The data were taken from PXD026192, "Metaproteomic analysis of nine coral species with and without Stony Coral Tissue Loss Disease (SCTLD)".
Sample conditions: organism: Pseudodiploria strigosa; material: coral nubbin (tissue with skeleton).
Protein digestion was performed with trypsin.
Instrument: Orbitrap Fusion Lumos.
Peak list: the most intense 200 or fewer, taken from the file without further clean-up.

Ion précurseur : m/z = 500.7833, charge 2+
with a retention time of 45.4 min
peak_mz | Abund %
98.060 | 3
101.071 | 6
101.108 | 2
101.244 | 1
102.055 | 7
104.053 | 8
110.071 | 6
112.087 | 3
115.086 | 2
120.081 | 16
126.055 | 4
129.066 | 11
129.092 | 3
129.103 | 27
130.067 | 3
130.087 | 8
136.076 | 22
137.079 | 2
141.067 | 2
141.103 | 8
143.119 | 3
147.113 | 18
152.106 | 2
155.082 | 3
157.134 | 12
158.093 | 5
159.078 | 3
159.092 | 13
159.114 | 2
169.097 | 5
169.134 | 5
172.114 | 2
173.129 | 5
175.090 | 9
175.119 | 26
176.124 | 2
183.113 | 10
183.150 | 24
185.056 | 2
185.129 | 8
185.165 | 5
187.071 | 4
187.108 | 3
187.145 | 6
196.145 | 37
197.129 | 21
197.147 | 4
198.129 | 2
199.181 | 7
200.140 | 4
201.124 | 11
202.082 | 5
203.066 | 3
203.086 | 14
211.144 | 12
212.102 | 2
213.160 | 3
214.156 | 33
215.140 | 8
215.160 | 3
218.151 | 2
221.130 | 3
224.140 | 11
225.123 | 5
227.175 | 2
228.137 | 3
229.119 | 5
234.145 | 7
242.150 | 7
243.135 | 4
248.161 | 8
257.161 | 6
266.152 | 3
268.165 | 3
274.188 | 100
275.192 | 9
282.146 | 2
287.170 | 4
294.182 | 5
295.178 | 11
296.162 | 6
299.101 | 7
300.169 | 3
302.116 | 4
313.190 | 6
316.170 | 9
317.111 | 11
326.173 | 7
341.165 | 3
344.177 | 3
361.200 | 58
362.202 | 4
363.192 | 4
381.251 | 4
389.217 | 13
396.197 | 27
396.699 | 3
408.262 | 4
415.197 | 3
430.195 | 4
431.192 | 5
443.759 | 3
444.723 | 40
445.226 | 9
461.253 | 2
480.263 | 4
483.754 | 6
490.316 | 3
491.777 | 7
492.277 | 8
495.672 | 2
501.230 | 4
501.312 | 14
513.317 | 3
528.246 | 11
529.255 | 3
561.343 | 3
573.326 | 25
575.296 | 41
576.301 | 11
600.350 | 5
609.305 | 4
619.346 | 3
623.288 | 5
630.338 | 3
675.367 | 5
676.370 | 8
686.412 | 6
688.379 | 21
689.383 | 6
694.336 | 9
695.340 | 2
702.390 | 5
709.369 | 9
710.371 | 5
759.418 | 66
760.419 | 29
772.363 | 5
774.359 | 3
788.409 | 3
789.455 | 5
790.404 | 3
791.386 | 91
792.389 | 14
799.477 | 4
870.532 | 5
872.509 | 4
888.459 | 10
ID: QLAIWDVR
Estimated probability: 99%
Other contenders: nothing close
Explained intensity: 34%
Bonds covered: 7 of 7
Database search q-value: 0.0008
Neutral mass: 999.552 Da
Fragment assignments:
y2 274.188
y6 759.418
y4 575.296
a2 214.156
y6 13C 760.419
y1 175.119
y5 688.379
immonium W 159.092
y3 389.217
b2-H2O 224.140
y4 13C 576.301
b3-H2O 295.178
b6-H2O 709.369
y2 13C 275.192
prec-NH3 2+ 492.277
b2 242.150
prec-H2O 2+ 491.777
a1 101.071
y2-NH3 257.161
b3-NH3 296.162
y5 13C 689.383
b3 313.190
y1-NH3 158.093
b6-H2O 13C 710.371
b2-NH3 225.123
b4-H2O 408.262
y7 872.509
immonium R-NH3 112.087
internal IWD 415.197
a2 13C 215.160
y1 13C 176.124